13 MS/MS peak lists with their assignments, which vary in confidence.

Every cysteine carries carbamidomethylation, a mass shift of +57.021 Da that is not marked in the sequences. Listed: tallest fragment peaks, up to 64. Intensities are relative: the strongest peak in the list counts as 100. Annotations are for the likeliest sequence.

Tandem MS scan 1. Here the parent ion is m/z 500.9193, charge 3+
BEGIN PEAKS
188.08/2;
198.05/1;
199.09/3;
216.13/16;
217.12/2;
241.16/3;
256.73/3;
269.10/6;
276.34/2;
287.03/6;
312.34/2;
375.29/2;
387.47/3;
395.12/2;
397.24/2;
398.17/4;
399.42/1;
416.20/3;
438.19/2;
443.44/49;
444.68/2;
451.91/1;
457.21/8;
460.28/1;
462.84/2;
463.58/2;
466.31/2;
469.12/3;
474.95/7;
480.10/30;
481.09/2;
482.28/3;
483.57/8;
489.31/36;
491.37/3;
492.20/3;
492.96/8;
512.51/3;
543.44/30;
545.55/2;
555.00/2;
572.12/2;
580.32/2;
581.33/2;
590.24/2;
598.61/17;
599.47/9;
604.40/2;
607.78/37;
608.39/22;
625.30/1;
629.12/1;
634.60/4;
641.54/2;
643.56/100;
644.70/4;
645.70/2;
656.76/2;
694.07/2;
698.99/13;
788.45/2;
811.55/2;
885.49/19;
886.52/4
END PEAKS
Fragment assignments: 276.34: y2+ +TR, 512.51: y4+ +HV, 256.73: y4++, 885.49: y7+ +PFE, 443.44: y7++, 492.96: y8++ +V, 543.44: y9++ +T, 607.78: y10++ +E, 643.56: y11++ +A, 216.13: b2+ +NT, 287.03: b3+ +A, 416.20: b4+ +E, 199.09: b2-NH3+, 269.10: b3-H2O+, 398.17: b4-H2O+, 489.31: a5+, 886.52: y7+ iso1
Top candidate: NTAETVPFEHVTR, probability 0.99
Chemical formula: C65H101N19O22; Calculated mass: 1499.7369 Da; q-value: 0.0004; Protein's organism: Oryza sativa; Neutral mass: 1499.736 Da

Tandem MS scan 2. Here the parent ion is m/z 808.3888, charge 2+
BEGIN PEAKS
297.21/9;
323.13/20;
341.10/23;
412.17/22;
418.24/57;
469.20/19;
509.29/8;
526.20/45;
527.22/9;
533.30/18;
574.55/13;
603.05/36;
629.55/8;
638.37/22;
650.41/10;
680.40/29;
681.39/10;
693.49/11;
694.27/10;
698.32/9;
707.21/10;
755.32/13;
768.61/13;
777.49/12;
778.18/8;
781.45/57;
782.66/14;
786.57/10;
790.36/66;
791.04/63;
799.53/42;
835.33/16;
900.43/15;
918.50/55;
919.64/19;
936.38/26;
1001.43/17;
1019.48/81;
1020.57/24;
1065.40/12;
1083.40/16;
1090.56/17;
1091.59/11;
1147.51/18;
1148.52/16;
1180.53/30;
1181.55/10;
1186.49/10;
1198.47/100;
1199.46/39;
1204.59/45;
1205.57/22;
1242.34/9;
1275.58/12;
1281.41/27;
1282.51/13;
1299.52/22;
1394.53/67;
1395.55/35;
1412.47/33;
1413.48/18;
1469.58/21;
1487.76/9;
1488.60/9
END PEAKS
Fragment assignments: 418.24: y4+, 533.30: y5+ +D, 680.40: y6+ +F, 781.45: y7+ +T, 918.50: y8+ +H, 1019.48: y9+ +T, 1090.56: y10+ +A, 1147.51: y11+ +G, 574.55: y11++, 1204.59: y12+ +G, 603.05: y12++, 1275.58: y13+ +A, 638.37: y13++, 341.10: b3+ +[-17.0265]-QTQ, 412.17: b4+ +A, 469.20: b5+ +G, 526.20: b6+ +G, 698.32: b8+ +AT, 835.33: b9+ +H, 936.38: b10+ +T, 1083.40: b11+ +F, 1198.47: b12+ +D, 1299.52: b13+ +T, 650.41: b13++, 1412.47: b14+ +I, 1469.58: b15+ +G, 900.43: y8-H2O+, 1001.43: y9-H2O+, 323.13: b3-H2O+, 509.29: b6-NH3+, 1065.40: b11-H2O+, 1180.53: b12-H2O+, 1394.53: b14-H2O+, 799.53: parent-H2O++, 527.22: b6+ iso1, 681.39: y6+ iso1, 919.64: y8+ iso1, 1020.57: y9+ iso1, 1091.59: y10+ iso1, 1148.52: y11+ iso1, 1181.55: b12-H2O+ iso1, 1199.46: b12+ iso1, 1205.57: y12+ iso1, 1395.55: b14-H2O+ iso1, 1413.48: b14+ iso1
Top candidate: [-17.0265]-QTQAGGATHTFDTIGK, probability 0.99
Chemical formula: C69H106N20O25; Calculated mass: 1614.7638 Da; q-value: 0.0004; Neutral mass: 1614.763 Da

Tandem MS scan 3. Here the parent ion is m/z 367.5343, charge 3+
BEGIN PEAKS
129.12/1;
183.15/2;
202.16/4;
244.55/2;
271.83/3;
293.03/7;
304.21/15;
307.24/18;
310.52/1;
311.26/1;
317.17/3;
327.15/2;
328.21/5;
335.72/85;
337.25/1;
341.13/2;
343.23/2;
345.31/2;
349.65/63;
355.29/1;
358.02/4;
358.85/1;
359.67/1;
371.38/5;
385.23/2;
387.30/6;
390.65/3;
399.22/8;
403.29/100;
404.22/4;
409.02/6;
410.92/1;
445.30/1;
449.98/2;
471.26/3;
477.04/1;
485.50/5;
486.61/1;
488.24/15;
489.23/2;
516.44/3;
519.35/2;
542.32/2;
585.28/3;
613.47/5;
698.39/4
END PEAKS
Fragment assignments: 304.21: y2+ +ER, 403.29: y3+ +V, 202.16: y3++, 516.44: y4+ +L, 613.47: y5+ +P, 307.24: y5++, 387.30: y6++ +C, 328.21: b3+ +KAQ, 488.24: b4+ +C, 244.55: b4++, 585.28: b5+ +P, 698.39: b6+ +L, 349.65: b6++, 399.22: b7++ +V, 471.26: b4-NH3+, 404.22: y3+ iso1, 489.23: b4+ iso1
Top candidate: KAQCPLVER, probability 0.50; KAQCPIVER, probability 0.50
I/L variants: identical fragment masses.
Neutral mass: 1099.581 Da

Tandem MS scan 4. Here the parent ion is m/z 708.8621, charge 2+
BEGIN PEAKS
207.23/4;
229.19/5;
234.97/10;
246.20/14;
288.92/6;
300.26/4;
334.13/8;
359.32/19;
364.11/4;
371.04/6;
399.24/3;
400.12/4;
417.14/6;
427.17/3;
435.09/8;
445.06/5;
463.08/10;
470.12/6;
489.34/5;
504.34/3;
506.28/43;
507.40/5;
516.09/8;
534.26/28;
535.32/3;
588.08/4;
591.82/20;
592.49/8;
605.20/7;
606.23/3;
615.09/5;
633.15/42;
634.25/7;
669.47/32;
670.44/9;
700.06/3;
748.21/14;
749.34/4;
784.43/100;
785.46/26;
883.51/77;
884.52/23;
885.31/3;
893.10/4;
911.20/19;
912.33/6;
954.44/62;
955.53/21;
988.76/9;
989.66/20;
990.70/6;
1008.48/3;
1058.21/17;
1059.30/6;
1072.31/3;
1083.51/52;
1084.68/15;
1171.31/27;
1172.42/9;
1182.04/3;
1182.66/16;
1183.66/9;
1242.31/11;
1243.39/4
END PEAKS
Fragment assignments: 246.20: y2+ +AR, 359.32: y3+ +L, 506.28: y4+ +F, 669.47: y5+ +Y, 784.43: y6+ +D, 883.51: y7+ +V, 954.44: y8+ +A, 1083.51: y9+ +E, 1182.66: y10+ +V, 591.82: y10++, 234.97: b2+ +YA, 334.13: b3+ +V, 463.08: b4+ +E, 534.26: b5+ +A, 633.15: b6+ +V, 748.21: b7+ +D, 911.20: b8+ +Y, 1058.21: b9+ +F, 1171.31: b10+ +L, 229.19: y2-NH3+, 489.34: y4-NH3+, 445.06: b4-H2O+, 516.09: b5-H2O+, 207.23: a2+, 435.09: a4+, 605.20: a6+, 507.40: y4+ iso1, 535.32: b5+ iso1, 634.25: b6+ iso1, 670.44: y5+ iso1, 749.34: b7+ iso1, 785.46: y6+ iso1, 884.52: y7+ iso1, 912.33: b8+ iso1, 955.53: y8+ iso1, 1059.30: b9+ iso1, 1084.68: y9+ iso1, 1172.42: b10+ iso1, 1183.66: y10+ iso1
Top candidate: YAVEAVDYFLAR, probability 0.99
Chemical formula: C67H97N15O19; Calculated mass: 1415.7085 Da; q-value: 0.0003; Protein's organism: Oryza sativa; Neutral mass: 1415.710 Da

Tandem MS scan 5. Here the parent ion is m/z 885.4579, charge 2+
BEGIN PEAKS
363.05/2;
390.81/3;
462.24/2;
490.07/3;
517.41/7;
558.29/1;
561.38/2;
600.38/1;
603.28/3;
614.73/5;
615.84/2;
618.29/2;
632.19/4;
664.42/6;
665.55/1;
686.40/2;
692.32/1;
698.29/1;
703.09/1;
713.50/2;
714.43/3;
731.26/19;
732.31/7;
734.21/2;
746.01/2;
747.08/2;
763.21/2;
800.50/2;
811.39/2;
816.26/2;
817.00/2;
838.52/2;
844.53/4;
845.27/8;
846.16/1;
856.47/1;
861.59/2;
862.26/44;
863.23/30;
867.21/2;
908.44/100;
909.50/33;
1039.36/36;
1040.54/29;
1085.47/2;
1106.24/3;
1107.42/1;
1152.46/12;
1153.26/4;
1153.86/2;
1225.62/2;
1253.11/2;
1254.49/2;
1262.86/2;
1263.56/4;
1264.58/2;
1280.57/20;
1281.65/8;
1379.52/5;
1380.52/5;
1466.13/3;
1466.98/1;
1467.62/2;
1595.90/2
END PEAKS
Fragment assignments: 664.42: y6+, 908.44: y8+ +PF, 1039.36: y9+ +M, 1152.46: y10+ +L, 1280.57: y11+ +Q, 1379.52: y12+ +V, 490.07: b5+, 731.26: b7+ +QL, 862.26: b8+ +M, 1106.24: b10+ +PF, 1263.56: y11-NH3+, 714.43: b7-NH3+, 845.27: b8-NH3+, 363.05: a4+, 1225.62: a11+, 665.55: y6+ iso1, 732.31: b7+ iso1, 846.16: b8-NH3+ iso1, 863.23: b8+ iso1, 909.50: y8+ iso1, 1040.54: y9+ iso1, 1107.42: b10+ iso1, 1264.58: y11-NH3+ iso1, 1281.65: y11+ iso1, 1380.52: y12+ iso1
Top candidate: VAGYVQLMPFFGGVER, probability 0.99
Chemical formula: C83H124N20O21S; Calculated mass: 1768.8971 Da; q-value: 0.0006; Neutral mass: 1768.901 Da

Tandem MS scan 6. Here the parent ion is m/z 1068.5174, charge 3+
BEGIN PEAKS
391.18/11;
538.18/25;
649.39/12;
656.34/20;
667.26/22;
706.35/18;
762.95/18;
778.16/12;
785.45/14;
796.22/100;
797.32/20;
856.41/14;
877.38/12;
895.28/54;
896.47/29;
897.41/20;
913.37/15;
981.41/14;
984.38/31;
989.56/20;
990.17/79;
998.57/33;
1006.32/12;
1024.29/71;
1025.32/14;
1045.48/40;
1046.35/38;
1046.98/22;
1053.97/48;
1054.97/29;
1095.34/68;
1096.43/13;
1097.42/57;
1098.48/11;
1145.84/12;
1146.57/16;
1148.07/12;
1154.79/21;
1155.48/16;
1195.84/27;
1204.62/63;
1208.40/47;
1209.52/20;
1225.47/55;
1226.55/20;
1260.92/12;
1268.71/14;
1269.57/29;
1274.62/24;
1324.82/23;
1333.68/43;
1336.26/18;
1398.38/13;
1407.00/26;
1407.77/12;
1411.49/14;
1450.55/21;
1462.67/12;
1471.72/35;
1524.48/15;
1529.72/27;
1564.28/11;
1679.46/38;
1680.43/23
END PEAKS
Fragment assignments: 391.18: y3+ +EDK, 538.18: y4+ +F, 667.26: y5+ +E, 796.22: y6+ +E, 895.28: y7+ +V, 1024.29: y8+ +E, 1095.34: y9+ +A, 1208.40: y10+ +L, 1450.55: y12+ +NQ, 1679.46: y14+ +DN, 990.17: y16++ +WL, 1053.97: y17++ +Q, 1274.62: y21++, 656.34: b6+, 913.37: b8+ +EQ, 984.38: b9+ +A, 1097.42: b10+ +I, 1225.47: b11+ +Q, 1411.49: b12+ +W, 706.35: b12++, 762.95: b13++ +L, 877.38: b15++ +DN, 998.57: b17++ +NQ, 1154.79: b20++ +LAE, 1204.62: b21++ +V, 1269.57: b22++ +E, 1333.68: b23++ +E, 1407.00: b24++ +F, 1471.72: b25++ +E, 778.16: y6-H2O+, 1006.32: y8-H2O+, 1462.67: b25-H2O++, 1145.84: y19++ or b20-H2O++, 797.32: y6+ iso1, 896.47: y7+ iso1, 1025.32: y8+ iso1, 1096.43: y9+ iso1, 1098.48: b10+ iso1, 1209.52: y10+ iso1, 1226.55: b11+ iso1, 1680.43: y14+ iso1
Top candidate: KIEDAVEQAIQWLDNNQLAEVEEFEDK, probability 0.99
Chemical formula: C140H215N35O51; Calculated mass: 3202.5306 Da; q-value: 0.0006; Protein's organism: Oryza sativa; Neutral mass: 3202.530 Da

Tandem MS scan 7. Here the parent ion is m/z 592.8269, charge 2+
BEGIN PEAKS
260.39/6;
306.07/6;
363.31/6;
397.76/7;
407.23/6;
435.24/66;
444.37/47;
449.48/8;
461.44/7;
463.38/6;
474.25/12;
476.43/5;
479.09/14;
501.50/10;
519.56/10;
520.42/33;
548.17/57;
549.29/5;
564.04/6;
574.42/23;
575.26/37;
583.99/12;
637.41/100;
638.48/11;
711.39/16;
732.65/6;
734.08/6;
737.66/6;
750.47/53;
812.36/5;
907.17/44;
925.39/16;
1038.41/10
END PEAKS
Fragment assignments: 260.39: y2+ +IK, 474.25: y4+ +TL, 637.41: y5+ +Y, 750.47: y6+ +I, 444.37: y7++ +H, 435.24: b3+ +[-17.0265]-QWH, 548.17: b4+ +I, 711.39: b5+ +Y, 812.36: b6+ +T, 925.39: b7+ +L, 463.38: b7++, 1038.41: b8+ +I, 407.23: a3+, 583.99: parent-H2O++, 549.29: b4+ iso1, 638.48: y5+ iso1
Top candidate: [-17.0265]-QWHIYTLIK, probability 0.99
Chemical formula: C59H85N13O13; Calculated mass: 1183.6390 Da; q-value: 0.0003; Protein's organism: Oryza sativa; Neutral mass: 1183.639 Da

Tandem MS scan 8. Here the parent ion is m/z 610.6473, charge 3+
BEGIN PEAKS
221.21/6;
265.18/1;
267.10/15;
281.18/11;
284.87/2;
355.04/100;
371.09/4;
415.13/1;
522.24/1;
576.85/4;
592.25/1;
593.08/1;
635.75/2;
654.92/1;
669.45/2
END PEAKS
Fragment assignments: -
Top candidate: IFEVAPSASQMFSFLR, probability 0.60
Neutral mass: 1828.920 Da

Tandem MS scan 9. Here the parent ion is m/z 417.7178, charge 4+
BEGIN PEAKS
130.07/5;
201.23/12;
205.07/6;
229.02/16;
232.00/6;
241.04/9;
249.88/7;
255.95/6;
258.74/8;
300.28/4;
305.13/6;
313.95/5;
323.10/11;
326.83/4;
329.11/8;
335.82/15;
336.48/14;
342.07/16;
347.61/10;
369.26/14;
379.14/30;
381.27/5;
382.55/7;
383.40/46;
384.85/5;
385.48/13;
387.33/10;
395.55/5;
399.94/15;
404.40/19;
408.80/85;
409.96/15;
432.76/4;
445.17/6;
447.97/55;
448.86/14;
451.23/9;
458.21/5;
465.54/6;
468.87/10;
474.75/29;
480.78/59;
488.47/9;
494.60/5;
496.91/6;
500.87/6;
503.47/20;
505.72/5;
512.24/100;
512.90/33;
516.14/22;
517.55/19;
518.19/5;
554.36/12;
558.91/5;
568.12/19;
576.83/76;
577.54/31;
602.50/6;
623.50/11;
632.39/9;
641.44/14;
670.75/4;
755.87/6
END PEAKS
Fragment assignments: 383.40: y7++, 447.97: y8++ +E, 512.24: y9++ +E, 342.07: y9+++, 576.83: y10++ +E, 641.44: y11++ +E, 480.78: y13+++ +AS, 229.02: b2+ +VE, 300.28: b3+ +A, 387.33: b4+ +S, 516.14: b5+ +E, 130.07: y1-NH3+, 503.47: y9-H2O++, 369.26: b4-H2O+, 201.23: a2+, 451.23: y4-H2O+ or y12-H2O+++
Top candidate: VEASEEEEAPKPKPK, probability 0.99
Chemical formula: C72H118N18O27; Calculated mass: 1666.8414 Da; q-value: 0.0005; Neutral mass: 1666.842 Da

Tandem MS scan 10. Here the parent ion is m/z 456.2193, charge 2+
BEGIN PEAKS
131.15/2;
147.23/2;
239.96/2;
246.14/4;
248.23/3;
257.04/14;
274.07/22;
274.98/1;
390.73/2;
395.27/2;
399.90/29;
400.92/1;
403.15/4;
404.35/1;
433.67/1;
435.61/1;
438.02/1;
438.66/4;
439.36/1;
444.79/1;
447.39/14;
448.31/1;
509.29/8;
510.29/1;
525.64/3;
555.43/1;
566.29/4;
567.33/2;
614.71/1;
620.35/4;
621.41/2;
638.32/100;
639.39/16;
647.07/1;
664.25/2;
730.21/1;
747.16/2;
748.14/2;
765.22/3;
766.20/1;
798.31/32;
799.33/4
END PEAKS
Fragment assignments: 248.23: y2+ +TK, 509.29: y4+ +NF, 638.32: y5+ +E, 798.31: y6+ +C, 399.90: y6++, 274.07: b2+ +LC, 403.15: b3+ +E, 765.22: b6+ +NFT, 620.35: y5-H2O+, 390.73: y6-H2O++, 257.04: b2-NH3+, 748.14: b6-NH3+, 246.14: a2+, 447.39: parent-H2O++, 510.29: y4+ iso1, 639.39: y5+ iso1, 766.20: b6+ iso1, 799.33: y6+ iso1
Top candidate: LCENFTK, probability 0.99
Chemical formula: C39H62N10O13S; Calculated mass: 910.4219 Da; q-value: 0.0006; Protein's organism: Oryza sativa; Neutral mass: 910.424 Da

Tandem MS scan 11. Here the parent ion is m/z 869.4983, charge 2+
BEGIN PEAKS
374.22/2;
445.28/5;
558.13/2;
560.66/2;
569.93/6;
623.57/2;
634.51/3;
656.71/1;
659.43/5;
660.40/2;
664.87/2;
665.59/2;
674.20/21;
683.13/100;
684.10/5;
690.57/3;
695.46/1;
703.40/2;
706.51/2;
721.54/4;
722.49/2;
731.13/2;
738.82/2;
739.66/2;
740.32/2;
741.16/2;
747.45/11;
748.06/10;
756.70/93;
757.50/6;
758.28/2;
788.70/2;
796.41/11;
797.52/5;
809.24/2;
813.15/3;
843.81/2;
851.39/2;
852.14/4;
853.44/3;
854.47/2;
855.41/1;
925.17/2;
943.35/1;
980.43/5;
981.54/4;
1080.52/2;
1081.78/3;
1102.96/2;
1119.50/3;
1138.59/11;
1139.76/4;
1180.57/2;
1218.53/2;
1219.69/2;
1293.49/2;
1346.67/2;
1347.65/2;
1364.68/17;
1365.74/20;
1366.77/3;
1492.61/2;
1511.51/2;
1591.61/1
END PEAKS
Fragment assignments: 445.28: y4+, 659.43: y6+ +TL, 796.41: y7+ +H, 980.43: y9+ +LA, 1138.59: y11+ +GT, 569.93: y11++, 634.51: y12++ +E, 756.70: y14++ +FP, 1180.57: b11+, 740.32: b7-H2O+, 853.44: b8-H2O+, 683.13: y13++ or b13++, 1364.68: y13+ or b13+, 660.40: y6+ iso1, 797.52: y7+ iso1, 854.47: b8-H2O+ iso1, 981.54: y9+ iso1, 1139.76: y11+ iso1
Top candidate: LIFPEGTLAHTLAQVK, probability 0.99
Chemical formula: C81H132N20O22; Calculated mass: 1736.9825 Da; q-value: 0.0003; Protein's organism: Oryza sativa; Neutral mass: 1736.982 Da

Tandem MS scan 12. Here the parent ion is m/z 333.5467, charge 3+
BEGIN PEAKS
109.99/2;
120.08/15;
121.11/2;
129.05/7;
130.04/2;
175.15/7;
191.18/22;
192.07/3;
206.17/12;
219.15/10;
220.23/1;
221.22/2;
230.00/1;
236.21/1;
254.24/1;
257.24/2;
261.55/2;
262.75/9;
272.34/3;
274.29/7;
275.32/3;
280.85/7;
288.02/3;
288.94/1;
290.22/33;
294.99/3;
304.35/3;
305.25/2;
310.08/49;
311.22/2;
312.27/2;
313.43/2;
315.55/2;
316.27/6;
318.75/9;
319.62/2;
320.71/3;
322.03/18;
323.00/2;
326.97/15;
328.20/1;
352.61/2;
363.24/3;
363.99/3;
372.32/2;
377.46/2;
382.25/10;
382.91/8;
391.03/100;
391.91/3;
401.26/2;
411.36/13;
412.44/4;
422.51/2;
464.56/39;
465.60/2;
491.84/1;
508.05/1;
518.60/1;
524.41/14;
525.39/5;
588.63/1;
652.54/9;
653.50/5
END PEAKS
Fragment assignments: 175.15: y1+ +R, 274.29: y2+ +V, 411.36: y3+ +H, 206.17: y3++, 524.41: y4+ +I, 262.75: y4++, 652.54: y5+ +K, 326.97: y5++, 391.03: y6++ +K, 464.56: y7++ +F, 310.08: y7+++, 219.15: b2+ +AF, 191.18: a2+, 120.08: F immonium, 412.44: y3+ iso1, 525.39: y4+ iso1, 653.50: y5+ iso1
Top candidate: AFKKIHVR, probability 0.99
Chemical formula: C47H79N15O9; Calculated mass: 997.6185 Da; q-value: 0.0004; Neutral mass: 997.618 Da

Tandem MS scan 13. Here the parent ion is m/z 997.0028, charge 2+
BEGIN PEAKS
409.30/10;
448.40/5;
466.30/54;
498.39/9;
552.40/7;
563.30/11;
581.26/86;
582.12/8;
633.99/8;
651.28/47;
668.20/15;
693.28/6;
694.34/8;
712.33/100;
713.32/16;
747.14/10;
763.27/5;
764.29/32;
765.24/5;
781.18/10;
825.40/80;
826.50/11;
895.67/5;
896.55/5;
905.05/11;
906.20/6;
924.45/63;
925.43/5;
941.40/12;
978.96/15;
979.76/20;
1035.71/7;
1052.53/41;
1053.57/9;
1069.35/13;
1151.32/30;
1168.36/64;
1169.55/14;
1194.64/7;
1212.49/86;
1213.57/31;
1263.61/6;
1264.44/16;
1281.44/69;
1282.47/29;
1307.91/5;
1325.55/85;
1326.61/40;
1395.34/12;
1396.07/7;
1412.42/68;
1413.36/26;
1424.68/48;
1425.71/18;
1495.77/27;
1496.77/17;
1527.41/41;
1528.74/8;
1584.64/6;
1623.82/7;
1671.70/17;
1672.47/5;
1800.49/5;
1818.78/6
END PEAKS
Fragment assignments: 409.30: y3+ +SFR, 466.30: y4+ +G, 581.26: y5+ +D, 712.33: y6+ +M, 825.40: y7+ +L, 924.45: y8+ +V, 1052.53: y9+ +Q, 1212.49: y10+ +C, 1325.55: y11+ +L, 1424.68: y12+ +V, 1495.77: y13+ +A, 1623.82: y14+ +Q, 905.05: y16++ +NA, 498.39: b5+, 668.20: b7+ +AV, 941.40: b9+ +LC, 1584.64: b15+, 1671.70: b16+ +S, 1818.78: b17+ +F, 563.30: y5-H2O+, 694.34: y6-H2O+, 1194.64: y10-H2O+, 552.40: b6-NH3+, 651.28: b7-NH3+, 1263.61: b12-H2O+, 582.12: y5+ iso1, 713.32: y6+ iso1, 826.50: y7+ iso1, 925.43: y8+ iso1, 1053.57: y9+ iso1, 1213.57: y10+ iso1, 1326.61: y11+ iso1, 1425.71: y12+ iso1, 1496.77: y13+ iso1
Top candidate: LANAQAVLCQVLMDGSFR, probability 0.99
Chemical formula: C85H141N25O26S2; Calculated mass: 1991.9921 Da; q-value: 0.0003; Neutral mass: 1991.991 Da

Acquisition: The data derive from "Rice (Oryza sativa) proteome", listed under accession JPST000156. The analysed material came from Oryza sativa. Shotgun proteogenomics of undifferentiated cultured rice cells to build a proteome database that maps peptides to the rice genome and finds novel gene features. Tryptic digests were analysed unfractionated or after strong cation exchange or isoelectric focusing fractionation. Proteins were proteolysed with trypsin. Instrument used: LTQ Orbitrap. The fragment scans are low resolution (about ±0.5 m/z).